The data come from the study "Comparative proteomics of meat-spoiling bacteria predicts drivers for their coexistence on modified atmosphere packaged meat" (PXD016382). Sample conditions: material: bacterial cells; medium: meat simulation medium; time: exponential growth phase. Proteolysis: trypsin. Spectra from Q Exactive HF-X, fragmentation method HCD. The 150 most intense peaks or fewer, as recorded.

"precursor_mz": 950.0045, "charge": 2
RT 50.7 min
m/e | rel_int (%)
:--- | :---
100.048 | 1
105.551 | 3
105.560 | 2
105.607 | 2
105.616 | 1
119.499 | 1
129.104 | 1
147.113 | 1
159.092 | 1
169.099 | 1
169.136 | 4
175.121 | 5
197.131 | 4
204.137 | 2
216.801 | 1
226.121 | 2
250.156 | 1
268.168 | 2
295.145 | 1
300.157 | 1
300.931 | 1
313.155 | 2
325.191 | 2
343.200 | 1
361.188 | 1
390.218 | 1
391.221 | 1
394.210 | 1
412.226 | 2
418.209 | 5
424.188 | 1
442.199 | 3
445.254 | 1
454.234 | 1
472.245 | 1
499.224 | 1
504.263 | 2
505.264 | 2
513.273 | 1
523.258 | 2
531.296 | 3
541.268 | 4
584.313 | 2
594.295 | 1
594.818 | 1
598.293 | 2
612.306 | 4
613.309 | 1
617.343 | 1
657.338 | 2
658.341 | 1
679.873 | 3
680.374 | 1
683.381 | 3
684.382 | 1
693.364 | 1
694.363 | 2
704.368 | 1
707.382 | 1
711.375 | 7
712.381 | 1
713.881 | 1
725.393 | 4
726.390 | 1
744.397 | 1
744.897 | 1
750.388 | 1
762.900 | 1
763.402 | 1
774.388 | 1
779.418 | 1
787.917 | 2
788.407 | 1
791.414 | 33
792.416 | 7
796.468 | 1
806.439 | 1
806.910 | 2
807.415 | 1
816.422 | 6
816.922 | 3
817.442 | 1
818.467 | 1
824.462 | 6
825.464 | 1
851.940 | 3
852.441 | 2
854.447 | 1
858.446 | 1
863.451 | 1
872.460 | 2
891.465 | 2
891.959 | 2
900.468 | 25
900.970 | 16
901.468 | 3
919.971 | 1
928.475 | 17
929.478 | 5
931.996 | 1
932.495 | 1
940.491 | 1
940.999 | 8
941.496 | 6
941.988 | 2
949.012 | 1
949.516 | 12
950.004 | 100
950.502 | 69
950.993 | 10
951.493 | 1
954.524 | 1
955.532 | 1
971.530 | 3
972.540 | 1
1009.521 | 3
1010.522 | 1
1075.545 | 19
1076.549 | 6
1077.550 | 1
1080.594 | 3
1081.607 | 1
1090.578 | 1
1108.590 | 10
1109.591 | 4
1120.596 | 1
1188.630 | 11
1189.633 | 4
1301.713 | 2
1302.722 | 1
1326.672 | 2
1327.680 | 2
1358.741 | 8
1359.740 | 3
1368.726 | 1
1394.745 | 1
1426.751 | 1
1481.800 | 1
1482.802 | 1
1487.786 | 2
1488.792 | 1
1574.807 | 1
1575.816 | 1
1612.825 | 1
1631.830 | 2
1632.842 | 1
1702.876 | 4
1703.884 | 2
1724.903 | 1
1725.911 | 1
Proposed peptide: VPAGSEGLIFHPYLGGER (confidence 99%)
Modifications: none
Matched intensity: 82%
Backbone bonds with an ion: 16 of 17
Measured neutral mass: 1897.994 Da
Identified fragments:
- prec²⁺, 950.004
- prec²⁺ iso1, 950.502
- y(7), 791.414
- y(17)²⁺, 900.468
- y(9), 1075.545
- y(8), 928.475
- y(17)²⁺ iso1, 900.970
- y(10), 1188.630
- b(11), 1108.590
- prec-H2O²⁺, 940.999
- y(12), 1358.741
- y(7) iso1, 792.416
- b(8), 711.375
- y(9) iso1, 1076.549
- b(9), 824.462
- y(15)²⁺, 816.422
- prec-H2O²⁺ iso1, 941.496
- y(4), 418.209
- y(8) iso1, 929.478
- y(1), 175.121
- b(2), 197.131
- y(10) iso1, 1189.633
- b(11) iso1, 1109.591
- a(2), 169.136
- b(6), 541.268
- y(16), 1702.876
- y(16)²⁺, 851.940
- a(8), 683.381
- b(10), 971.530
- y(12) iso1, 1359.740
- y(15)²⁺ iso1, 816.922
- a(11), 1080.594
- internal-PAGSE, 442.199
- y(5), 531.296
- y(17)²⁺ iso2, 901.468
- y(12)²⁺, 679.873
- y(11), 1301.713
- b(3), 268.168
- internal-PAG, 226.121
- y(16)²⁺ iso1, 852.441
- y(13), 1487.786
- y(16) iso1, 1703.884
- y(15), 1631.830
- internal-PAGS, 313.155
- y(6), 694.363
- b(7), 598.293
- b(4), 325.191
- y(17)-H2O²⁺ iso1, 891.959
- b(6)-H2O, 523.258
- b(5), 412.226
- y(17)-H2O²⁺, 891.465
- y(14)²⁺, 787.917
- y(14), 1574.807
- b(9) iso1, 825.464
- y(12)²⁺ iso1, 680.374
- b(8) iso1, 712.381
- b(14), 1481.800
- y(13)²⁺, 744.397
- internal-PA, 169.099
- internal-PAGSEG, 499.224
- y(15) iso1, 1632.842
- a(9), 796.468
- b(10) iso1, 972.540
- b(8)-H2O, 693.364
- y(13) iso1, 1488.792
- y(3), 361.188
- y(7)-NH3, 774.388
- internal-EGL, 300.157
- a(6), 513.273
- b(14) iso1, 1482.802
- y(11) iso1, 1302.722
- y(10)²⁺, 594.818
- b(3)-H2O, 250.156
- b(5)-H2O, 394.210
- a(8) iso1, 684.382
- y(14) iso1, 1575.816
- y(13)²⁺ iso1, 744.897
- b(11)-H2O, 1090.578
- y(9) iso2, 1077.550
Probable second peptide in the scan: ATIGEVGNAEHSLINWGK [z=2] - y(1) 147.113, y(2) 204.137, b(4) 343.200, y(3) 390.218, b(5) 472.245, y(4) 504.263, y(8) 954.524